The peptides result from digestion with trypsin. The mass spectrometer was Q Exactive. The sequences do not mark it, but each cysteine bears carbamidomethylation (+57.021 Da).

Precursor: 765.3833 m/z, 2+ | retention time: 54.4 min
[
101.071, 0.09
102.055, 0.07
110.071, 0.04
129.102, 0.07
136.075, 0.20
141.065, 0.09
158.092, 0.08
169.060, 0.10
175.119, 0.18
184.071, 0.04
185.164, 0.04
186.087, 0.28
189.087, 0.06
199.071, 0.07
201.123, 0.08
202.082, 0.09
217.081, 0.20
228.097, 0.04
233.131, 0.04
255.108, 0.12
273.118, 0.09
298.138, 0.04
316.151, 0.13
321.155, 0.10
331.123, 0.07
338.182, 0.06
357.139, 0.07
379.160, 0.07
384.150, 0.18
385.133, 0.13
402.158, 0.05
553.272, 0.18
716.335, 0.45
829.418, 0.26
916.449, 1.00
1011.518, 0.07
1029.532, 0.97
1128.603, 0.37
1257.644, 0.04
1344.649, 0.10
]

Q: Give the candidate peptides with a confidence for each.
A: ANSEVLSIYSQYR, probability 99%

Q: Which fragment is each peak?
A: {"y7": 916.45, "y8": 1029.53, "y5": 716.34, "y9": 1128.60, "b2": 186.09, "y6": 829.42, "internal SE": 217.08, "immonium Y": 136.08, "y1": 175.12, "y4": 553.27, "b4-H2O": 384.15, "b4-NH3": 385.13, "internal SEV": 316.15, "b3-H2O": 255.11, "y2-NH3": 321.16, "b2-NH3": 169.06, "b3": 273.12, "immonium Q": 101.07, "internal NS": 202.08, "a2": 158.09, "internal LS": 201.12, "internal SE-H2O": 199.07, "y8-H2O": 1011.52, "internal NSE": 331.12, "internal YSQ": 379.16, "immonium E": 102.06, "internal SE-CO": 189.09, "y2": 338.18, "b4": 402.16, "y10": 1257.64, "internal NS-H2O": 184.07, "internal SEV-H2O": 298.14}

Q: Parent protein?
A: DNA-directed RNA polymerase subunit beta' (rpoC, A0AA87NRH8, Treponema medium), residues 632 to 644.

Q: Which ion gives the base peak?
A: m/z 916.449 is y7: the last 7 residues (SIYSQYR), charge 1+.